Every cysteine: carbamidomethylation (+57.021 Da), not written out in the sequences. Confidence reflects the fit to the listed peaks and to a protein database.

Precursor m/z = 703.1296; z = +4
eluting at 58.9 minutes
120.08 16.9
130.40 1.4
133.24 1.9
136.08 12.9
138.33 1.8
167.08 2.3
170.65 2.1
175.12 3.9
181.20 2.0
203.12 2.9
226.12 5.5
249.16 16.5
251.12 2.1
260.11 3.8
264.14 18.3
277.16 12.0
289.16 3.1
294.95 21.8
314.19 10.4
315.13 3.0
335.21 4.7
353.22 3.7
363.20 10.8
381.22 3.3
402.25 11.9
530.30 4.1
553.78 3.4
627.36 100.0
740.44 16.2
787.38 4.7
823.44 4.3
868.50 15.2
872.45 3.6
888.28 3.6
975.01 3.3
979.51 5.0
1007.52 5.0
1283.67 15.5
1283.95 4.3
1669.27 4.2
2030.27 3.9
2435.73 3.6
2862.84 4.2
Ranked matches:
#1 LYLSNNHISQLPPSVFMQLPQLNR | 90%
Modified residues: none
Calculated monoisotopic mass: 2808.4745 Da
Share of listed intensity explained: 67%
Backbone bonds with an ion: 9 of 23
Protein match: Leucine-rich repeat-containing protein 15 (LRRC15, Q8TF66)
Protein's organism: Homo sapiens
Stretches of unproven order: L1-Y2, L3-L11, P12-M17
Labelled peaks:
120.08 16.9 [imm(F)]
130.40 1.4 [?]
133.24 1.9 [?]
136.08 12.9 [imm(Y)]
138.33 1.8 [?]
167.08 2.3 [?]
170.65 2.1 [?]
175.12 3.9 [y1]
181.20 2.0 [?]
203.12 2.9 [?]
226.12 5.5 [int(PQ)]
249.16 16.5 [a2]
251.12 2.1 [?]
260.11 3.8 [int(MQ)]
264.14 18.3 [?]
277.16 12.0 [b2]
289.16 3.1 [y2]
294.95 21.8 [?]
314.19 10.4 [y5 2+]
315.13 3.0 [?]
335.21 4.7 [?]
353.22 3.7 [?]
363.20 10.8 [?]
381.22 3.3 [int(PPSV)]
402.25 11.9 [y3]
530.30 4.1 [y4]
553.78 3.4 [?]
627.36 100.0 [y5]
740.44 16.2 [y6]
787.38 4.7 [?]
823.44 4.3 [b15-H2O 2+]
868.50 15.2 [y7]
872.45 3.6 [?]
888.28 3.6 [?]
975.01 3.3 [?]
979.51 5.0 [?]
1007.52 5.0 [?]
1283.67 15.5 [b11]
1283.95 4.3 [?]
1669.27 4.2 [?]
2030.27 3.9 [?]
2435.73 3.6 [?]
2862.84 4.2 [?]

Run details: The biological material was derived from Homo sapiens. The sample was digested using trypsin. Which fragmentation method? HCD.